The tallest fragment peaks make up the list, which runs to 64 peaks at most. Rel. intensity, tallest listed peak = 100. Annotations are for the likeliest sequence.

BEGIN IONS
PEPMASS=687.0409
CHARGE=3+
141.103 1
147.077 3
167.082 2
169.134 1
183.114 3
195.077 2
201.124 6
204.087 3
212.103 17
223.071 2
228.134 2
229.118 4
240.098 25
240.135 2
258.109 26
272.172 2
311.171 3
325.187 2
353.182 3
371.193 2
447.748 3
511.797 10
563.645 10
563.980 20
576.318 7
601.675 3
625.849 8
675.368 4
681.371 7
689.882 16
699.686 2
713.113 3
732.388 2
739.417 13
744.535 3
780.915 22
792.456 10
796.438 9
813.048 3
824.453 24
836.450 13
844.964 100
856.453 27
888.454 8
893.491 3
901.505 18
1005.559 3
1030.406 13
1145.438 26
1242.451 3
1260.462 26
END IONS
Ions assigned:
| m/z | ion |
|---|---|
| 201.124 | internal VE-28 |
| 212.103 | internal PN |
| 228.134 | internal VQ |
| 229.118 | internal VE |
| 240.098 | b(2)-18 |
| 258.109 | b(2) |
| 311.171 | internal PNV |
| 325.187 | internal LPN |
| 353.182 | b(3)-18 |
| 371.193 | b(3) |
| 511.797 | y(9)^2 |
| 563.645 | y(15)^3 |
| 576.318 | y(10)^2 |
| 625.849 | y(11)^2 |
| 681.371 | prec-17^3 |
| 689.882 | y(12)^2 |
| 739.417 | y(13)^2 |
| 796.438 | y(14)^2 |
| 836.450 | y(15)-17^2 |
| 844.964 | y(15)^2 |
| 901.505 | y(16)^2 |
| 1005.559 | y(9)-17 |
Proposed peptide: EQLPNVQVEGPTPNRPRK
Probability correct: 90%
Modified residues: none; Monoisotopic mass: 2058.0970 Da; Error: +1.9 ppm; Cleavages seen: 8 of 17; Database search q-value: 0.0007; Protein match: Cytokine receptor common subunit beta (Csf2rb, P26955); Position in protein: 567-584; Precursor neutral mass: 2058.101 Da

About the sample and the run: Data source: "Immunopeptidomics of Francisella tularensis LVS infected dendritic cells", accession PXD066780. These are peptides measured without any protease digest. The instrument was Q Exactive.